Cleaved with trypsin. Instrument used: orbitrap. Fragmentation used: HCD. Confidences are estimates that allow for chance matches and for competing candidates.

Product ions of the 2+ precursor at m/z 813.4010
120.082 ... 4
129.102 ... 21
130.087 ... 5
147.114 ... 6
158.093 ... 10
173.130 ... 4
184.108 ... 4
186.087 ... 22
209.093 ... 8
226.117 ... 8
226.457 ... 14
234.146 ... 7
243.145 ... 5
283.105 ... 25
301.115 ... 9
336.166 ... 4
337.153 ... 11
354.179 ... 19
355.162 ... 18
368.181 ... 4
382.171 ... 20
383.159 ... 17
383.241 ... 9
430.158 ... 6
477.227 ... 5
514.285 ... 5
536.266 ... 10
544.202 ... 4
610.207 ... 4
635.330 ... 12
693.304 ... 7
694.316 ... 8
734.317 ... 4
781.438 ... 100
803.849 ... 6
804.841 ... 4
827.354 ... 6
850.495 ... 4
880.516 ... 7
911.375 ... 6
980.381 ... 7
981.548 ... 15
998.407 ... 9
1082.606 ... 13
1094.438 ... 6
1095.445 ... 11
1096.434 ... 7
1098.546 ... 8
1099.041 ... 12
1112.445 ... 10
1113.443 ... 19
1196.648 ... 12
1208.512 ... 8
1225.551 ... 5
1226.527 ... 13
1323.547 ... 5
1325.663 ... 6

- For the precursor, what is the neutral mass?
  Take the m/z, subtract 1.00728, multiply what remains by 2, and you get 1624.787 Da.

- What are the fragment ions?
  147.114 y1
383.241 y3
514.285 y4
781.438 y7
880.516 y8
981.548 y9
1082.606 y10
1196.648 y11
186.087 b2
301.115 b3
430.158 b4
544.202 b5
129.102 y1-H2O
130.087 y1-NH3
283.105 b3-H2O
827.354 b8-H2O
1225.551 b12-H2O
1226.527 b12-NH3
158.093 a2
536.266 internal PGLMH

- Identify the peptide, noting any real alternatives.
  NADENTTVPGLMHVK (prob. 0.99)